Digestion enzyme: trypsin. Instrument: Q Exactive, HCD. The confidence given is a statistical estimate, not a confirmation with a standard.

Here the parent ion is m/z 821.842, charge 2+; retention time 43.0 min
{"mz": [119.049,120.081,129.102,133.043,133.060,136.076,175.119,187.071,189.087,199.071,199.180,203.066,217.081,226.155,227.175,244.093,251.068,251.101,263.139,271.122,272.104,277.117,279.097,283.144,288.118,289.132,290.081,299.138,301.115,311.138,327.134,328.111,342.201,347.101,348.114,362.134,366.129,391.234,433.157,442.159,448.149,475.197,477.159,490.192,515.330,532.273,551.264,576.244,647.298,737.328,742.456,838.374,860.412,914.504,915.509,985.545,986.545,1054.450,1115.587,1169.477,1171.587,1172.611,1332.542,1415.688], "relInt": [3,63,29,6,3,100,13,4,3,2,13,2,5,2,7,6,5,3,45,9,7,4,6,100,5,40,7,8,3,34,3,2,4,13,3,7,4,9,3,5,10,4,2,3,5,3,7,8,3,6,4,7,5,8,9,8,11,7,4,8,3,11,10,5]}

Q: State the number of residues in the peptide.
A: 13 residues long.

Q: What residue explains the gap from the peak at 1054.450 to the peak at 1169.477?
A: Spacing 115.027 -> aspartate (D), residue mass 115.027.

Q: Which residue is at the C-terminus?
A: F (phenylalanine).

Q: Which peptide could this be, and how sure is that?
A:
- FYYDSETGEC[+57.0215]KPF: 0.99

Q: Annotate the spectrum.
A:
  120.081 Imm-F
  133.043 Imm-C(cam)
  136.076 Imm-Y
  187.071 GE internal
  189.087 SE-CO internal
  199.071 SE-H2O internal
  203.066 DS internal
  217.081 SE internal
  226.155 KP internal
  251.101 YD-CO internal
  263.139 y2
  279.097 YD internal
  283.144 a2
  288.118 ETG internal
  289.132 C[+57.0215]K internal
  290.081 EC[+57.0215] internal
  299.138 YY-CO internal
  311.138 b2
  327.134 YY internal
  347.101 GEC[+57.0215] internal
  366.129 YDS internal
  391.234 y3
  433.157 DSET internal
  442.159 YYD internal
  448.149 TGEC[+57.0215] internal
  475.197 GEC[+57.0215]K internal
  551.264 y4
  737.328 y6
  838.374 y7
  1054.450 y9
  1169.477 y10
  1332.542 y11

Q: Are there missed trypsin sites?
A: Zero.

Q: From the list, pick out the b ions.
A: b2.